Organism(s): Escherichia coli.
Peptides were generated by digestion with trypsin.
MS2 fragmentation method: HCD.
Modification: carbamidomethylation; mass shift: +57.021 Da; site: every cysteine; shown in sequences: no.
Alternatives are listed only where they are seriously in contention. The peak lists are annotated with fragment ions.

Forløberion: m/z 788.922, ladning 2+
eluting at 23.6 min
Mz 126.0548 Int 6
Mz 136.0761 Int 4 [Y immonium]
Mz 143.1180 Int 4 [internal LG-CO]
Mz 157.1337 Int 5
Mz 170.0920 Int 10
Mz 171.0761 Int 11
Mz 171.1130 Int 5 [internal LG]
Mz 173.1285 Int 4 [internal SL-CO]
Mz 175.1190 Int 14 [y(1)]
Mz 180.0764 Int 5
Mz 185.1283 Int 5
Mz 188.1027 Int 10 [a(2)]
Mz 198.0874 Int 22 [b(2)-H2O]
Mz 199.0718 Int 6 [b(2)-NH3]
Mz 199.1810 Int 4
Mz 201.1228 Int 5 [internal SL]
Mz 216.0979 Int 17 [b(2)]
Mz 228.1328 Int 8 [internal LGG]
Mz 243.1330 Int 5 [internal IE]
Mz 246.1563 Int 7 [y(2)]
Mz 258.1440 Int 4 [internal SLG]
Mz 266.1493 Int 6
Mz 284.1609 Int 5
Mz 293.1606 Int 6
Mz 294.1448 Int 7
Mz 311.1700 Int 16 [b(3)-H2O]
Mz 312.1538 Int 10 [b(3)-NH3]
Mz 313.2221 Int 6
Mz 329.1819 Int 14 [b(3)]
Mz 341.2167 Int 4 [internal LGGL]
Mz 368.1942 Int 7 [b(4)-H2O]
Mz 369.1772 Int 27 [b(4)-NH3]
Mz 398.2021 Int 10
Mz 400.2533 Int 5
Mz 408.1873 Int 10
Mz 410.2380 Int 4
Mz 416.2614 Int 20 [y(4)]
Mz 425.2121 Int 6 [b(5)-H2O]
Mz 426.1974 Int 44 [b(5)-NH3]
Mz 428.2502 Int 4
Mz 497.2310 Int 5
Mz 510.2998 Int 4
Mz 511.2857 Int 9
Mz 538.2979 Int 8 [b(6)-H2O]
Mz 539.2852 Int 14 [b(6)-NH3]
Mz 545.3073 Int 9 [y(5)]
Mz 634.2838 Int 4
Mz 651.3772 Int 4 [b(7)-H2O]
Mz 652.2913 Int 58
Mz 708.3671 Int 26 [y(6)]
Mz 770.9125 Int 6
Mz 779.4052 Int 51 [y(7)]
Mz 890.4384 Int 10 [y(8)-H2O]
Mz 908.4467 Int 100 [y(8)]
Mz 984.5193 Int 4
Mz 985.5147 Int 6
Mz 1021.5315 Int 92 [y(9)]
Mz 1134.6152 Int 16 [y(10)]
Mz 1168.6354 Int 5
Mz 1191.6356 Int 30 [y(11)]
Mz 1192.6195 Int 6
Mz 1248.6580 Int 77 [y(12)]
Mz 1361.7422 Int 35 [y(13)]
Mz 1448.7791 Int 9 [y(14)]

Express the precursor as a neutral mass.
Multiplying (m/z − 1.00728) by 2 gives a neutral mass of 1575.829 Da.

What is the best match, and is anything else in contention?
{"QSLGGLIEAYEAVAR": "99%"}

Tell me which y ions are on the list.
y1, y2, y4, y5, y6, y7, y8, y9, y10, y11, y12, y13 and y14.

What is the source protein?
Phosphoribosylaminoimidazole-succinocarboxamide synthase (purC, P0A7D9), residues 216 to 230.

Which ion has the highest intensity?
Peak m/z 908.4467 -> y(8): the last 8 residues (EAYEAVAR), charge 1+.